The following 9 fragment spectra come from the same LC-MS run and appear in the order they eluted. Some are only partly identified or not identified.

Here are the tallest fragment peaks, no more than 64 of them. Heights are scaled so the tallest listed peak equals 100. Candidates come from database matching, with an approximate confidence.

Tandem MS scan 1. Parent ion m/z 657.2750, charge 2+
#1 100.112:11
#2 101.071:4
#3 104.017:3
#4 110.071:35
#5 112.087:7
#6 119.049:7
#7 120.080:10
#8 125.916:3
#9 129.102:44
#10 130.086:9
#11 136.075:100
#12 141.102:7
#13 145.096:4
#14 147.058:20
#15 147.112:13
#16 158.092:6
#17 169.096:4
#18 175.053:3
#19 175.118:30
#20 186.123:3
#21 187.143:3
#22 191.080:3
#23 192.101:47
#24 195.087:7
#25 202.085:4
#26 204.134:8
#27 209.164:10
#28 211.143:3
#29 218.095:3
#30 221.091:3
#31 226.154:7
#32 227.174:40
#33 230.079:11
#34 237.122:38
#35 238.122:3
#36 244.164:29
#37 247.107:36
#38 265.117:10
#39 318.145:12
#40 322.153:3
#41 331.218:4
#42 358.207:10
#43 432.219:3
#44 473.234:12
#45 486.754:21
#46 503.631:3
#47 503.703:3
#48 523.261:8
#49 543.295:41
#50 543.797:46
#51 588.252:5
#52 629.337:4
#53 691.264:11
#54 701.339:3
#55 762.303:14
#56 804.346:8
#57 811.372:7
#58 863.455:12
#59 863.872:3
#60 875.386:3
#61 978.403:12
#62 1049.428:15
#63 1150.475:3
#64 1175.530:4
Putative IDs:
  YTAC(pam)LCDDNPK	fair
Identified fragments: 147.112 y1; 244.164 y2; 358.207 y3; 473.234 y4; 588.252 y5; 691.264 y6; 804.346 y7; 978.403 y8; 1049.428 y9; 1150.475 y10; 265.117 b2; 129.102 y1-H2O; 130.086 y1-NH3; 226.154 y2-H2O; 247.107 b2-H2O; 318.145 b3-H2O; 237.122 a2; 136.075 imm Y

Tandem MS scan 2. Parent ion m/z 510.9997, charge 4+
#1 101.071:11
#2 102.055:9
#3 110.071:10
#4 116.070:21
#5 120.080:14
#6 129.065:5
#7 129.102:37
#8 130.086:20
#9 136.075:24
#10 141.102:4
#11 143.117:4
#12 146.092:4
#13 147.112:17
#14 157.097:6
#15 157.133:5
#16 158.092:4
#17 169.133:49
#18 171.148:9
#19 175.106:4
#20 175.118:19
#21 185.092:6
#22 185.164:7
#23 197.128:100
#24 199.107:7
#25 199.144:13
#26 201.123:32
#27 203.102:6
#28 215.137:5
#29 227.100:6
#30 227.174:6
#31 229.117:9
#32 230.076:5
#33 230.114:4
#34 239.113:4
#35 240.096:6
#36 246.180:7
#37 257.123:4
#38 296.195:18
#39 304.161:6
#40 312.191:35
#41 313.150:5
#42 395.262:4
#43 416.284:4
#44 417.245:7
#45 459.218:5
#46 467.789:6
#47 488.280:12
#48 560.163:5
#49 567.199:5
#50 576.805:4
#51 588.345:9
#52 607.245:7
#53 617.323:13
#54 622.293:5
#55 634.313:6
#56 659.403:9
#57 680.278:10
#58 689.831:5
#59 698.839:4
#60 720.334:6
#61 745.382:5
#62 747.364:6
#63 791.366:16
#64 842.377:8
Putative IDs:
  TTQQSPEDCDFKKDGLVK via the M+2 peak	firm
Calculated mass: 2037.9677 Da
Matched intensity: 31%
Source protein: Cathelicidin antimicrobial peptide (CAMP, P49913)
Position in protein: 89-106
Order taken from the database: C9-D10, F11-K12, K13-D14, G15-L16
Identified fragments: 147.112 y1; 246.180 y2; 416.284 y4; 659.403 y6; 467.789 y8^2; 312.191 y8^3; 576.805 y10^2; 634.313 y11^2; 698.839 y12^2; 747.364 y13^2; 203.102 b2; 459.218 b4; 129.102 y1-H2O; 130.086 y1-NH3; 689.831 y12-H2O^2; 185.092 b2-H2O; 313.150 b3-H2O; 175.106 a2; 560.163 int(PEDCD); 101.071 imm Q; 102.055 imm E; 120.080 imm F

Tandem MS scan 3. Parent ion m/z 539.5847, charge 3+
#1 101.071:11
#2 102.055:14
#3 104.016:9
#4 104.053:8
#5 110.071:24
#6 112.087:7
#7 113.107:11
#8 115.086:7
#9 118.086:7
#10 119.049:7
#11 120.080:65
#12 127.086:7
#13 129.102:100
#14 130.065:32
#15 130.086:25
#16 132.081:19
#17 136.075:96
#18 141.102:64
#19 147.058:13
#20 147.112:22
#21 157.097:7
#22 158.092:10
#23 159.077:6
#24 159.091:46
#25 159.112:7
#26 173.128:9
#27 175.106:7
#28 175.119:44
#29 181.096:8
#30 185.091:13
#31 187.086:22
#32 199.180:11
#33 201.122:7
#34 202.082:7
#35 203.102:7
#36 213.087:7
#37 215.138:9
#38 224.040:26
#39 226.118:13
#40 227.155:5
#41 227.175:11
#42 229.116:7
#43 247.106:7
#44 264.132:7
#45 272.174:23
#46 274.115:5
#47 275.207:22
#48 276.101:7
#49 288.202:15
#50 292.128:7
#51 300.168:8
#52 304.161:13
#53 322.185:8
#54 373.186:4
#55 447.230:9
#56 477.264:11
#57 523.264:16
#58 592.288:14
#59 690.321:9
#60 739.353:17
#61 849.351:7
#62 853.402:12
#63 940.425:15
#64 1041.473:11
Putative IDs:
  LWCATTSNFDSDKK via the M+1 peak	firm
Calculated mass: 1614.7348 Da
Matched intensity: 37%
Source protein: Matrix metalloproteinase-9 (MMP9, P14780)
Position in protein: 371-384
Order taken from the database: L1-W2, C3-T5, S11-D12
Identified fragments: 147.112 y1; 275.207 y2; 477.264 y4; 592.288 y5; 739.353 y6; 853.402 y7; 940.425 y8; 1041.473 y9; 300.168 b2; 129.102 y1-H2O; 130.086 y1-NH3; 272.174 a2; 276.101 int(CAT); 120.080 imm F; 159.091 imm W

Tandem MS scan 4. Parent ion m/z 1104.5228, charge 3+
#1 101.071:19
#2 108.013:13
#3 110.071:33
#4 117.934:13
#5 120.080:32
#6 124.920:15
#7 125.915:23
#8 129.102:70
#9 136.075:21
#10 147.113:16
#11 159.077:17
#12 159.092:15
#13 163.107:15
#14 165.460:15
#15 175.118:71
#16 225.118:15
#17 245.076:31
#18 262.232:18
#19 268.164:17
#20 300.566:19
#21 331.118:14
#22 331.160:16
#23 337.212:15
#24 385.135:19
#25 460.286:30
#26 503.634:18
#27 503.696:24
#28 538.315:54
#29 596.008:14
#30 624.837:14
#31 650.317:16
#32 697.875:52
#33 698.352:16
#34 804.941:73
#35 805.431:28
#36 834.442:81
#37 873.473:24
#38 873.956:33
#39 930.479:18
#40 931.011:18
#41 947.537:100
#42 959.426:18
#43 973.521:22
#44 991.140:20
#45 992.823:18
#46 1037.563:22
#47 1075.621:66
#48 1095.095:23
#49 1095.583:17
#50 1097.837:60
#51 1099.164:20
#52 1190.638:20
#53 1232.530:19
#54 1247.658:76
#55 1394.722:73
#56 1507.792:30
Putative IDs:
  TCVADESAENCDKSLHTLFGDKLC(pam)TVATLR	speculative
Identified fragments: 175.118 y1; 460.286 y4; 834.442 y7; 947.537 y8; 1075.621 y9; 538.315 y9^2; 1190.638 y10; 1247.658 y11; 1394.722 y12; 697.875 y12^2; 1507.792 y13; 804.941 y14^2; 873.473 y15^2; 973.521 y17^2; 1037.563 y18^2; 1095.095 y19^2; 959.426 b18^2; 159.077 int(SA); 245.076 int(DE); 331.160 int(DKS); 110.071 imm H; 120.080 imm F

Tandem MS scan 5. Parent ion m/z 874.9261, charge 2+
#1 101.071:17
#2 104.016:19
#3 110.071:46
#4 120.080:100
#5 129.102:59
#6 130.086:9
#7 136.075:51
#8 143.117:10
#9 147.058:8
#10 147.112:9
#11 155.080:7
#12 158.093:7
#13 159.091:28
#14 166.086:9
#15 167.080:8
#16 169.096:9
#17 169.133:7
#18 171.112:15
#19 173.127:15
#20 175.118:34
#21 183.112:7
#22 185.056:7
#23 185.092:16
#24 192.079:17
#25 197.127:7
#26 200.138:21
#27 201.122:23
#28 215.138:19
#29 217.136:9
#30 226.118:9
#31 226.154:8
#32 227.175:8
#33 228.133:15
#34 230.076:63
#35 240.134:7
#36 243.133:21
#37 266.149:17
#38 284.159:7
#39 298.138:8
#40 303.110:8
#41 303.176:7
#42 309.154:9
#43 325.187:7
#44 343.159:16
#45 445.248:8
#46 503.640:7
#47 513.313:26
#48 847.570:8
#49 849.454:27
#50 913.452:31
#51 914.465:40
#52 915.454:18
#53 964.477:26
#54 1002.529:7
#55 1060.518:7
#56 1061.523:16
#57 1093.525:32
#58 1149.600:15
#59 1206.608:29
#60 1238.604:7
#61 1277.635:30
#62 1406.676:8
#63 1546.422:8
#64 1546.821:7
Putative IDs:
  NN(deam)LEALEDFEKAAGAR	tentative
  N(deam)NLEALEDFEKAAGAR	tentative
Localization is not certain.
Identified fragments for the first candidate: 175.118 y1; 303.176 y3; 445.248 y5; 849.454 y8; 964.477 y9; 1093.525 y10; 1206.608 y11; 1277.635 y12; 1406.676 y13; 230.076 b2; 343.159 b3; 158.093 y1-NH3; 120.080 imm F

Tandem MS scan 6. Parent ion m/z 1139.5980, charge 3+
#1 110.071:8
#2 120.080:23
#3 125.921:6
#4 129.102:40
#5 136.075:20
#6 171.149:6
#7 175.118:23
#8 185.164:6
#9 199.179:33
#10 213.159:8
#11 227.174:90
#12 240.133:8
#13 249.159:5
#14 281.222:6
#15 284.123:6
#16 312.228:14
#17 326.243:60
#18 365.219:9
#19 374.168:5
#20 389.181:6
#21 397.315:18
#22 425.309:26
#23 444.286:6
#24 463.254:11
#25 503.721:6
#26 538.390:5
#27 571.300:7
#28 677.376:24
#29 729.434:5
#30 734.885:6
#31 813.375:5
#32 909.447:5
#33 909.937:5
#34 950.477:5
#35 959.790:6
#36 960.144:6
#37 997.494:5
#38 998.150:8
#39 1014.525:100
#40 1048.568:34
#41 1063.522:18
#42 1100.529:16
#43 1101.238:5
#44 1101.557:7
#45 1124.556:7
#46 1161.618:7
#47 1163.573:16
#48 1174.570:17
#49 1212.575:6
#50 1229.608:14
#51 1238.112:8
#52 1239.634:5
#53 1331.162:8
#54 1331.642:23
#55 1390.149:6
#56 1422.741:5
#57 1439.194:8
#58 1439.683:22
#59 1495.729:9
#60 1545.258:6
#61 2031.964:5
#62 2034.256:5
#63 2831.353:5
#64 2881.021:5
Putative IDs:
  ILVVITDGEKFGDPLGYEDVIPEADREGVIR via the M+2 peak	firm
Calculated mass: 3413.7719 Da
Matched intensity: 66%
Source protein: Integrin alpha-M (ITGAM, P11215)
Position in protein: 252-282
Order taken from the database: T6-D7, G8-E9, K10-F11, G12-D13, P14-L15, G16-E18, V20-I21, P22-D25, R26-E27, G28-I30
Identified fragments: 175.118 y1; 444.286 y4; 729.434 y6; 365.219 y6^2; 571.300 y10^2; 677.376 y12^2; 734.885 y13^2; 909.447 y16^2; 1014.525 y18^2; 1100.529 y20^2; 1238.112 y22^2; 1331.162 y24^2; 1439.194 y26^2; 1495.729 y27^2; 1545.258 y28^2; 227.174 b2; 326.243 b3; 425.309 b4; 538.390 b5; 1124.556 y10-NH3; 1063.522 y19-NH3^2; 1229.608 y22-NH3^2; 199.179 a2; 397.315 a4; 185.164 int(LV-CO); 213.159 int(LV); 312.228 int(LVV); 120.080 imm F; 136.075 imm Y; 1439.683 y26^2 iso1

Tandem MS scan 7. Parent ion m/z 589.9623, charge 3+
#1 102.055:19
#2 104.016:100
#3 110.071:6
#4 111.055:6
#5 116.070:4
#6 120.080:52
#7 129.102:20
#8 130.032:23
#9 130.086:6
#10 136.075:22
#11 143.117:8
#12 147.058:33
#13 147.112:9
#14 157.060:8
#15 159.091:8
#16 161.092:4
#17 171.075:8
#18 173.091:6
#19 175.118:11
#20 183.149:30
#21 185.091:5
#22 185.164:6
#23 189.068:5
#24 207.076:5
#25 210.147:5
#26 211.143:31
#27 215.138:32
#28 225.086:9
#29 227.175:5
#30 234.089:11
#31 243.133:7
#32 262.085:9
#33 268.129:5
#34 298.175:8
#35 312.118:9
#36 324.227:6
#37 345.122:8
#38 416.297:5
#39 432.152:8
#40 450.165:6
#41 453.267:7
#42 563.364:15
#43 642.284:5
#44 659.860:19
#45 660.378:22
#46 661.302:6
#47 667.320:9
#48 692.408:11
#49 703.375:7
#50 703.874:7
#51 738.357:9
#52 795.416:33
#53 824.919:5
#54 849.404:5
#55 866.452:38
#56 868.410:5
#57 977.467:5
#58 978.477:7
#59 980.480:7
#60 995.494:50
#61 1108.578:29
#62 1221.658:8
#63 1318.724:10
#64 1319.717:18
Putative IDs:
  C(pam)STSPLLEACEFLRK	fair
Identified fragments: 147.112 y1; 416.297 y3; 563.364 y4; 692.408 y5; 795.416 y6; 866.452 y7; 995.494 y8; 1108.578 y9; 1221.658 y10; 1318.724 y11; 659.860 y11^2; 703.375 y12^2; 262.085 b2; 450.165 b4; 129.102 y1-H2O; 130.086 y1-NH3; 978.477 y8-NH3; 345.122 b3-H2O; 432.152 b4-H2O; 642.284 b6-H2O; 147.058 a1; 234.089 a2; 183.149 int(PL-CO); 185.091 int(SP); 211.143 int(PL); 215.138 int(LE-CO); 227.175 int(LL); 243.133 int(LE); 298.175 int(SPL); 324.227 int(PLL); 453.267 int(PLLE); 102.055 imm E; 120.080 imm F; 703.874 y12^2 iso1

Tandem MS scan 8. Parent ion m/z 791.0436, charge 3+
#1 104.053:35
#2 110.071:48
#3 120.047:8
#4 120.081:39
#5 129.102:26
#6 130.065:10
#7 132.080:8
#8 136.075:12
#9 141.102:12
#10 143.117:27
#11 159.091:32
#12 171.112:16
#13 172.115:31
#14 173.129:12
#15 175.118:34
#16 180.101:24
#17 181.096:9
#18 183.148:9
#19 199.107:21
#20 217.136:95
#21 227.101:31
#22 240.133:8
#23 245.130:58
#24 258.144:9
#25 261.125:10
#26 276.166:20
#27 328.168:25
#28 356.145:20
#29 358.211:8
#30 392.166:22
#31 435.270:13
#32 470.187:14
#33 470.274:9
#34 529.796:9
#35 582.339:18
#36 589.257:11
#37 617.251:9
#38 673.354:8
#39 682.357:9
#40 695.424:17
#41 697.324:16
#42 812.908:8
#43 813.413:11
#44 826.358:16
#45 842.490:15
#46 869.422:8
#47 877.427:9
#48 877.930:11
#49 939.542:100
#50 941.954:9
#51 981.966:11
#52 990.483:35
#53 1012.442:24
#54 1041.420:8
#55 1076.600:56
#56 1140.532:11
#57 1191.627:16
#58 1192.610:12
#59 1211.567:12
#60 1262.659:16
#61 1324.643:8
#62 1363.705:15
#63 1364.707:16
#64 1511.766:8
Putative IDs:
  GISLANWMC(pam)LAKWESGYNTR	tentative
Identified fragments: 175.118 y1; 276.166 y2; 697.324 y6; 826.358 y7; 1012.442 y8; 1140.532 y9; 1211.567 y10; 1324.643 y11; 171.112 b2; 258.144 b3; 240.133 b3-H2O; 143.117 a2; 104.053 imm M; 136.075 imm Y; 159.091 imm W

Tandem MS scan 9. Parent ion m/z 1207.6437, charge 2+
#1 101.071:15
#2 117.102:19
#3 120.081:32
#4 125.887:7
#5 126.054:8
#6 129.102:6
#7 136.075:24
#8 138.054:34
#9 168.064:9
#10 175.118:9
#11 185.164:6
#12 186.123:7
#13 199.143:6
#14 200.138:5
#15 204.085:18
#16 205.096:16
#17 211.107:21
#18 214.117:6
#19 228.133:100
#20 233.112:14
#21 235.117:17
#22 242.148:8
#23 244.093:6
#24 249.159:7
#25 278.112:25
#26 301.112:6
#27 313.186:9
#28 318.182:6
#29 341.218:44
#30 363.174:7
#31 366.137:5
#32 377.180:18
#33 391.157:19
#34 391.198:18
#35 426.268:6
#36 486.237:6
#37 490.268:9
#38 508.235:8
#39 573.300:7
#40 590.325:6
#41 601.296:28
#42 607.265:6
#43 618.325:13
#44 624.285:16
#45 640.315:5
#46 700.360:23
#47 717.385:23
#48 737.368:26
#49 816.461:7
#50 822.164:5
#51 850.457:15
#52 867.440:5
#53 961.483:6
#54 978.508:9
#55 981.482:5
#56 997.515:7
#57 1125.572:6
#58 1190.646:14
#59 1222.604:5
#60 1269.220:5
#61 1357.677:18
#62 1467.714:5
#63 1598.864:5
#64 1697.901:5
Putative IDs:
  VQLYNVVLQPHQNFLLFGADV	good
Calculated mass: 2413.2794 Da
Matched intensity: 73%
Source protein: Bactericidal permeability-increasing protein (BPI, P17213)
Position in protein: 464-484
Order taken from the database: V1-Q2, Y4-N5, L8-Q9, P10-L16, F17-A19, D20-V21
Identified fragments: 233.112 y2; 508.235 y5; 1357.677 y12; 1598.864 y14; 1697.901 y15; 228.133 b2; 341.218 b3; 618.325 b5; 717.385 b6; 816.461 b7; 978.508 y9-NH3; 1467.714 y13-H2O; 211.107 b2-NH3; 601.296 b5-NH3; 700.360 b6-NH3; 200.138 a2; 590.325 a5; 186.123 int(NV-CO); 199.143 int(VV); 205.096 int(FG); 214.117 int(NV); 235.117 int(PH); 242.148 int(QL); 244.093 int(GAD); 278.112 int(YN); 313.186 int(NVV); 318.182 int(LFG); 363.174 int(QPH); 377.180 int(YNV); 391.157 int(FGAD); 391.198 int(LYN); 426.268 int(NVVL); 490.268 int(LYNV); 624.285 int(PHQNF); 737.368 int(PHQNFL); 101.071 imm Q; 120.081 imm F; 136.075 imm Y

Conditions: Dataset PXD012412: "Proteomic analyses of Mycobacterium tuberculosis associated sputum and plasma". Species listed for the study: Mycobacterium tuberculosis and Homo sapiens. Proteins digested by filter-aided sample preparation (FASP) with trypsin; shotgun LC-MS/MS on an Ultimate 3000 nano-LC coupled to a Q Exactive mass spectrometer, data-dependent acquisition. Conditions of this sample: extract: FASP tryptic digest. The proteins were cleaved with trypsin. Instrument: Q Exactive; fragmentation: HCD.